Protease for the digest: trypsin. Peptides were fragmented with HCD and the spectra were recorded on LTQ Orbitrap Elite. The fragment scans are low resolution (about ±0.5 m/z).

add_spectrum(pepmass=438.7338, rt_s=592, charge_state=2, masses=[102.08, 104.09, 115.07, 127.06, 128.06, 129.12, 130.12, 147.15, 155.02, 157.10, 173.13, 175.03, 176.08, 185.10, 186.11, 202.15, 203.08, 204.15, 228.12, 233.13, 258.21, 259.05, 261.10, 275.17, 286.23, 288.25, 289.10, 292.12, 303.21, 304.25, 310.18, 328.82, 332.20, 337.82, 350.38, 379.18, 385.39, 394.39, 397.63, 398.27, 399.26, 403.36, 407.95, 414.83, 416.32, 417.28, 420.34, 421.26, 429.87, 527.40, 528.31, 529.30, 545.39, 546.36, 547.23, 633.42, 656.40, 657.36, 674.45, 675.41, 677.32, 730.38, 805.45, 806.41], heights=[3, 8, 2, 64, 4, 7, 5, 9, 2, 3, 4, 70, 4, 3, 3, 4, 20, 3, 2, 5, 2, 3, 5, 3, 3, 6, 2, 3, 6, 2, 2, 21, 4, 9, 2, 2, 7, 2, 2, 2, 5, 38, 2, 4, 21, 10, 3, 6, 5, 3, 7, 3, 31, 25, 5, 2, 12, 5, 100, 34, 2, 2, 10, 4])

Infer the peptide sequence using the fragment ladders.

Precursor record: m/z 438.7338 | charge 2+ | neutral mass 875.453 Da.

y series (read from the C-terminus; start 19.018, water plus a proton):
y1 147.15: +128.13 = K/Q
y2 303.21: +156.06 = R
y3 416.32: +113.11 = L/I
y4 545.39: +129.07 = E
y5 674.45: +129.06 = E
y6 805.45: +131.00 = M
End of the y ladder to MH+: 71.01 = A

Take a proton (1.007) as the start and read the b series from the N-terminus:
b2 203.08: +202.07 = possibly A + M, or C + V, or D + S, or T + T (order not shown)
b3 332.20: +129.12 = E
b? 730.38: +398.18 = a stretch of undetermined residues
Gap between the last b ion and the whole peptide (MH+, less water): 128.07 = K/Q

Match = AMEEIRK, mass (calc.) = 875.453 Da. Note that the steps do not separate L from I or K from Q.

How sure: 99%
Ion assignments:
104.09,imm. M
129.12,y1-H2O
147.15,y1
175.03,a2
185.10,b2-H2O
203.08,b2
286.23,y2-NH3
303.21,y2
328.82,y5-H2O++
332.20,b3
337.82,y5++
398.27,y3-H2O
399.26,y3-NH3
403.36,y6++
416.32,y3
527.40,y4-H2O
528.31,y4-NH3
529.30,y4-NH3 M+1
545.39,y4
656.40,y5-H2O
674.45,y5
675.41,y5 M+1
730.38,b6
805.45,y6
806.41,y6 M+1